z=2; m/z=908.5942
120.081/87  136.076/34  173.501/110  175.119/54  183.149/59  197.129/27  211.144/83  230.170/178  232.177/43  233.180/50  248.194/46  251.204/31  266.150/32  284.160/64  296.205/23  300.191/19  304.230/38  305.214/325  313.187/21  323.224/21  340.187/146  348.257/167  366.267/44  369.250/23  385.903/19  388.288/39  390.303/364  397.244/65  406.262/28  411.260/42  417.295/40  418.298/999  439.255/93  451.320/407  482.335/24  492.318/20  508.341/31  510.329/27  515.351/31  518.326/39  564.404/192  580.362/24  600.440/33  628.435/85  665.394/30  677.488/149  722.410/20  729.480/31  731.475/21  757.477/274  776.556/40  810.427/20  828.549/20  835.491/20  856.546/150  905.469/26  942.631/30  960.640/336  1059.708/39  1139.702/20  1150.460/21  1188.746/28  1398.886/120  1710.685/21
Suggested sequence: [+304.2071]-LPIEVPSVILK[+304.2071]
ID confidence: almost certain, 99%
Alternative assignments: n/a
Calculated mass: 1815.1731 Da; Mass error: +0.4 ppm; Intensity explained: 75%; Backbone bonds with an ion: 9 of 10; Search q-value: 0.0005
Annotated peaks:
  183.149 int. PI-CO
  197.129 int. VP
  211.144 int. PI
  266.150 int. VPS-H2O
  284.160 int. VPS
  300.191 int. SVI
  305.214 intact tag
  340.187 int. PIE
  390.303 a1
  397.244 int. PSVI
  418.298 b1
  439.255 int. PIEV
  451.320 y1
  510.329 int. PSVIL
  515.351 b2
  564.404 y2
  600.440 a3
  628.435 b3
  677.488 y3
  729.480 a4
  757.477 b4
  776.556 y4
  828.549 a5
  856.546 b5
  942.631 y6-H2O
  960.640 y6
  1059.708 y7
  1139.702 b8
  1188.746 y8
  1398.886 y10

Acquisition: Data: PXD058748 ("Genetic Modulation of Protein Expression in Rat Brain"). The sample was obtained from Rattus norvegicus. The sample: material: whole brain. For digestion, trypsin was used. Precursors were fragmented using HCD; instrument: Orbitrap Fusion.